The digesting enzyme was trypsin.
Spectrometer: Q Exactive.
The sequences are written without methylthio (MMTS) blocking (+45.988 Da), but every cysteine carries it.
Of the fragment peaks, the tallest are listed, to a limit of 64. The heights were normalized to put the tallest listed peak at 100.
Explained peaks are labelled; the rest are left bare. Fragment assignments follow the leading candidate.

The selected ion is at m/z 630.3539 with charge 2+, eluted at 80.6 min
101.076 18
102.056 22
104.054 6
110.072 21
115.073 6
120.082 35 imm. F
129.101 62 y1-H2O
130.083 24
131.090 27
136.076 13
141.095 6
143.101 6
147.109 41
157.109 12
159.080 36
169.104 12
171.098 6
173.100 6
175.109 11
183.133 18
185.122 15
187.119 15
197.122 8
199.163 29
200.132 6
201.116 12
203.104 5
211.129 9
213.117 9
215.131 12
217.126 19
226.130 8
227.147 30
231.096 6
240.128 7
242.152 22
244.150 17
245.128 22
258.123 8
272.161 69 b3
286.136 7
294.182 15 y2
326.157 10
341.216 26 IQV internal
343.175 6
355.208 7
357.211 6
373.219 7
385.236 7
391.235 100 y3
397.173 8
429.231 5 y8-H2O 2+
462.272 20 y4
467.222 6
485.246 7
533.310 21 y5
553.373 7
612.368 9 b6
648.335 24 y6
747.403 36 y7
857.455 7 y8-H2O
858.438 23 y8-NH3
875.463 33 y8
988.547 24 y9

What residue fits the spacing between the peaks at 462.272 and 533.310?
The two peaks differ by 71.038; this matches alanine (A), residue mass 71.037.

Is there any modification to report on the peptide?
No, none.

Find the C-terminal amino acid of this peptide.
K, that is, lysine.

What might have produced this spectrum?
1) SAIIQVDAAPFK (confidence 99%)

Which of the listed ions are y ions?
y2, y3, y4, y5, y6, y7, y8 and y9.